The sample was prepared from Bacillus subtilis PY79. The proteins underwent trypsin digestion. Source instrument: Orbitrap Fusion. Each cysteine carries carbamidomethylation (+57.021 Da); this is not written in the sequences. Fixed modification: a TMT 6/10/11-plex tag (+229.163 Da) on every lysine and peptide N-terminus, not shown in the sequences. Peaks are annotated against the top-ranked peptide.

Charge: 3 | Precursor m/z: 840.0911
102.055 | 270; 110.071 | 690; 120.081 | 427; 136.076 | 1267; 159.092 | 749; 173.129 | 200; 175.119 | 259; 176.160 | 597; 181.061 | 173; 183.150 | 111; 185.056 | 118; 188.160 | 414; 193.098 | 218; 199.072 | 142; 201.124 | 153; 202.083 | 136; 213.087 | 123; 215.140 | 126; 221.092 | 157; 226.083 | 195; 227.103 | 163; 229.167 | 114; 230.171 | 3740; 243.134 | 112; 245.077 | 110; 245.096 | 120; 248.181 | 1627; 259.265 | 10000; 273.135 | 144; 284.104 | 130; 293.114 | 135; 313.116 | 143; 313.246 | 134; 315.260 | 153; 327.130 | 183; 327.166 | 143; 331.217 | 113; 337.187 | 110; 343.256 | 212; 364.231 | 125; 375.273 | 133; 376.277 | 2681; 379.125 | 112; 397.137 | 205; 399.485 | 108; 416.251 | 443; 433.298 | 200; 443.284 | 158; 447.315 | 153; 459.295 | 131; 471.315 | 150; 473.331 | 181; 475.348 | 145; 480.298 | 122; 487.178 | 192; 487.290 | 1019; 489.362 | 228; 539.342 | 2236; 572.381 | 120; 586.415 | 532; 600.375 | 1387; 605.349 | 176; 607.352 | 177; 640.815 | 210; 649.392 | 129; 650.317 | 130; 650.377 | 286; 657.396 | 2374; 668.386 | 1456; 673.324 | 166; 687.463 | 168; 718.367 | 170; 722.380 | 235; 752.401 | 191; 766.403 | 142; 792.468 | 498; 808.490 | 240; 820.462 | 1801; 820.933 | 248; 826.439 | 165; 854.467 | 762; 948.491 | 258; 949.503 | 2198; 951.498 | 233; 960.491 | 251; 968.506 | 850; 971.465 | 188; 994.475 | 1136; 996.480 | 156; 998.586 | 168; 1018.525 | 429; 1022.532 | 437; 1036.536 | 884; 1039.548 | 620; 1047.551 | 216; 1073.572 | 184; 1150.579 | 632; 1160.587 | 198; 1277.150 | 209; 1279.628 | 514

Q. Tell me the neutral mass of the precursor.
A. Neutral mass: 2517.251 Da; formula: (m/z − 1.00728) × 3.

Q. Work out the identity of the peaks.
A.
y1 +K: 376.277
y2 +Y: 539.342
y3 +E: 668.386
y4 +W: 854.467
y5 +N: 968.506
y6 +A: 1039.548
b1 +W: 416.251
b2 +A: 487.290
b3 +L: 600.375
b4 +G: 657.396
b5 +Y: 820.462
b6 +E: 949.503
b7 +S: 1036.536
b8 +N: 1150.579
b9 +E: 1279.628
y3-H2O: 650.377
b7-H2O: 1018.525
a2: 459.295
a3: 572.381
a5: 792.468
int TV-CO: 173.129
int GY-CO: 193.098
int TV: 201.124
int SN: 202.083
int GY: 221.092
int YE: 293.114
imm. E: 102.055
imm. Y: 136.076
imm. W: 159.092
whole tag: 230.171

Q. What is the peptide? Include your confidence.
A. WALGYESNETVANWEYK
Estimated confidence: 99%
Other contenders: n/a